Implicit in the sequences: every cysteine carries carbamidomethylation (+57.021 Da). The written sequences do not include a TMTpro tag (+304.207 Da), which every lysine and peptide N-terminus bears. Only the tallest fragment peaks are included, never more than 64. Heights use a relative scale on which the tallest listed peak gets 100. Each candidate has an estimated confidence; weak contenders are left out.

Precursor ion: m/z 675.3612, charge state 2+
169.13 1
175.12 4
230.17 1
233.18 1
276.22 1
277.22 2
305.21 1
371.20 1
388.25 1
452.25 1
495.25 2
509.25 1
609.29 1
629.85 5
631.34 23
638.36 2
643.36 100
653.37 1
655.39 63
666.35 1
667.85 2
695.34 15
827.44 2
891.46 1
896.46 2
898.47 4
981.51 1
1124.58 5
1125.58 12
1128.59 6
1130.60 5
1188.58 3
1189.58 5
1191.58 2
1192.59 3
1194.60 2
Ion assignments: y1 at 175.12, y6 at 655.39, y8 at 827.44, y9 at 898.47, b1 at 452.25, b4 at 695.34, b6 at 891.46, y3-NH3 at 371.20, y6-NH3 at 638.36, b4-CH4SO at 631.34, precursor-CH4SO^2+ at 643.36, precursor-H2O^2+ at 666.35, tag ion at 305.21
Putative peptide: M[Oxidation]AGDPVANVR
Conf.: 0.99
Formula: C50[13C]7H97N15[15N]2O18S
Mass error: -1.1 ppm
Explained intensity: 77%
Backbone bonds with an ion: 5 of 9
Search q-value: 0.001
Source protein: Serine/threonine-protein phosphatase 2A 65 kDa regulatory subunit A alpha isoform (Ppp2r1a, Q76MZ3)
Neutral mass: 1348.708 Da
Order not fixed by the main ion series: G3-D4, P5-V6, A7-V9

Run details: Biological source: Mus musculus. Recorded for this sample: extract: streptavidin-enriched biotinylated proteins; fraction: fraction 4. Cleaved with trypsin. The technique used to fragment the peptides was HCD.